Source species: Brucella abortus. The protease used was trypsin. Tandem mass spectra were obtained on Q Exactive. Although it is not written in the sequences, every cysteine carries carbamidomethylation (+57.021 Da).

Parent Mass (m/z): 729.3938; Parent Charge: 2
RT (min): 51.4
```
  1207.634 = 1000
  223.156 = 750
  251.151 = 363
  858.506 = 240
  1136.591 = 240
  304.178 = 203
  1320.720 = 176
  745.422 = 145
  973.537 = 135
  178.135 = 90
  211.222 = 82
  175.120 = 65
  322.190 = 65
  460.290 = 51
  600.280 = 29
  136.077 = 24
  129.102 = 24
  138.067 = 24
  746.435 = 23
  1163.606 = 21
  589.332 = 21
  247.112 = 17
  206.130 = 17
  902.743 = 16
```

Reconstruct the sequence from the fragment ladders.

Precursor m/z 729.3938, charge 2+, neutral mass 1456.773 Da.

The y series goes from the C-terminus, and its starting value is water plus a proton (19.018):
y1 175.120: +156.102 = R
y(n) 460.290: +285.170 = a stretch of undetermined residues
y(n) 589.332: +129.042 = E
y(n) 745.422: +156.090 = a gap consistent with R, or G + V
y(n) 858.506: +113.084 = L/I
y(n) 973.537: +115.031 = D
y(n) 1136.591: +163.054 = Y
y(n) 1207.634: +71.043 = A
y(n) 1320.720: +113.086 = L/I
Beyond the last y ion, up to the whole peptide (MH+): 137.06 = H

b series (read from the N-terminus; start 1.007, a proton):
b2 251.151: +250.144 = a gap consistent with H + L/I
b3 322.190: +71.039 = A
b5 600.280: +278.090 = a gap consistent with D + Y, or F + M, or M + M(+15.99)

Combined: HLAYDL{156.090}E{285.170}R. These steps give only the mass of each gap. Read L as L or I.

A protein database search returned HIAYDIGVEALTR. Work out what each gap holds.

156.090: GV, 156.090 by calculation
285.170: ALT, 285.169 by calculation
The whole peptide comes to 1456.767 Da, against 1456.773 measured.

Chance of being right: 99%
Labelled peaks:
* 136.08 = imm Y
* 175.12 = y1
* 223.16 = a2
* 251.15 = b2
* 304.18 = b3-H2O
* 322.19 = b3
* 460.29 = y4
* 589.33 = y5
* 600.28 = b5
* 745.42 = y7
* 858.51 = y8
* 973.54 = y9
* 1136.59 = y10
* 1207.63 = y11
* 1320.72 = y12